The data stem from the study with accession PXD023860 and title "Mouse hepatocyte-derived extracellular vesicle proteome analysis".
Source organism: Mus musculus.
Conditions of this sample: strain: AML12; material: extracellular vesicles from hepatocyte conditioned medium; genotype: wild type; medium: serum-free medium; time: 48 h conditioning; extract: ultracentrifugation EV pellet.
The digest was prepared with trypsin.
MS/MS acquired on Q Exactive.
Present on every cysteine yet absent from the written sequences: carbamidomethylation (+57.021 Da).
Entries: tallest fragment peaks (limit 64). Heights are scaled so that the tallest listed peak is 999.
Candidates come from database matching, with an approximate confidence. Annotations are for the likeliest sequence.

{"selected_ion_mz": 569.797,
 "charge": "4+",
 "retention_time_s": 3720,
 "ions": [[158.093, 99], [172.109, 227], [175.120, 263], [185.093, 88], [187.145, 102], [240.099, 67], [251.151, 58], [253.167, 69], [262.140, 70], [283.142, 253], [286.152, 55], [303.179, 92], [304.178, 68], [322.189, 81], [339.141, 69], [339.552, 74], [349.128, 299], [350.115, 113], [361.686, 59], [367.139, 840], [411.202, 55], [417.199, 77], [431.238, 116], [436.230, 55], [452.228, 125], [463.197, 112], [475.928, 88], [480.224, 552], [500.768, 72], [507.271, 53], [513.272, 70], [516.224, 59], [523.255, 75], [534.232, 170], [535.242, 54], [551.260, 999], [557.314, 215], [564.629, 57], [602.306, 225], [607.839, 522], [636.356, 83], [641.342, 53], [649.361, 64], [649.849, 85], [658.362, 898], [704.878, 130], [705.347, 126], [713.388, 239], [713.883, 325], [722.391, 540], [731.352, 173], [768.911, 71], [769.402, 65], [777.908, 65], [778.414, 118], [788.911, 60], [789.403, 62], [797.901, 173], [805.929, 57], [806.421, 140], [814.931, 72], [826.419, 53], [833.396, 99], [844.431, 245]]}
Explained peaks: y1 = 175.12, y3 = 303.18, y4 = 431.24, y6 = 602.31, y7 = 731.35, y8 = 844.43, y9++ = 500.77, y10++ = 557.31, y11++ = 607.84, y12++ = 658.36, y13++ = 722.39, y15++ = 814.93, b3 = 367.14, b4 = 480.22, b5 = 551.26, b8 = 833.40, b8++ = 417.20, y1-NH3 = 158.09, y3-NH3 = 286.15, y8-H2O = 826.42, y12-H2O++ = 649.36, y12-NH3++ = 649.85, y13-H2O++ = 713.39, y13-NH3++ = 713.88, y14-NH3++ = 777.91, y15-H2O++ = 805.93, y15-NH3++ = 806.42, b3-H2O = 349.13, b3-NH3 = 350.12, b4-NH3 = 463.20, b5-NH3 = 534.23, a3 = 339.14, a4 = 452.23, int HL = 251.15, int PGQ = 283.14, int HLA = 322.19, int PGQQ = 411.20, int NHLA = 436.23, y14-NH3++ M+1 = 778.41
Suggested sequence: DNHLAPGQQTTLRIEGNQGAR (prob. 99%)
Mods: none; Elemental formula: C93H154N34O33; Source protein: Complement C3 (C3, P01027); Position in protein: 571-591; Protein's organism: Mus musculus; Observed mass: 2275.159 Da